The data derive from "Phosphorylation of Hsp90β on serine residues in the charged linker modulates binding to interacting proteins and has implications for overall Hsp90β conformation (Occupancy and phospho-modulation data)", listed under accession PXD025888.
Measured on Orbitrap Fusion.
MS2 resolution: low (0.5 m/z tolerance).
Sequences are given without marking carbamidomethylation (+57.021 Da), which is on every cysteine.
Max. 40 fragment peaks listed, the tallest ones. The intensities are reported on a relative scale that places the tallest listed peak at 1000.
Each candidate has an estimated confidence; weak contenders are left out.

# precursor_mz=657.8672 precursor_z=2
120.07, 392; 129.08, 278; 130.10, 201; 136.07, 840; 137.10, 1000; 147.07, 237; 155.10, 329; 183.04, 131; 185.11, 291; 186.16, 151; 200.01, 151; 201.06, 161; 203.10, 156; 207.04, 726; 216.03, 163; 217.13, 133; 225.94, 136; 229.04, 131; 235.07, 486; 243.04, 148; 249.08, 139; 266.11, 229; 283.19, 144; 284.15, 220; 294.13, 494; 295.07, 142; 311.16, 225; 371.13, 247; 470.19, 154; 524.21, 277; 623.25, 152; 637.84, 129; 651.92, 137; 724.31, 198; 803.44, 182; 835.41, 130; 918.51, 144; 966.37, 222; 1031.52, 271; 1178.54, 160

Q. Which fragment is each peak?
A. 120.07 immonium F; 136.07 immonium Y; 137.10 y(1)-H2O; 155.10 y(1); 266.11 b(2)-H2O or y(2)-H2O; 284.15 y(2) or b(2); 371.13 y(3); 470.19 y(4); 803.44 y(7); 918.51 y(8); 1031.52 y(9) or b(9); 1178.54 y(10)

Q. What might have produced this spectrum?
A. {"K[+8.0142]FLDGIYVSEK[+8.0142]": "99%"}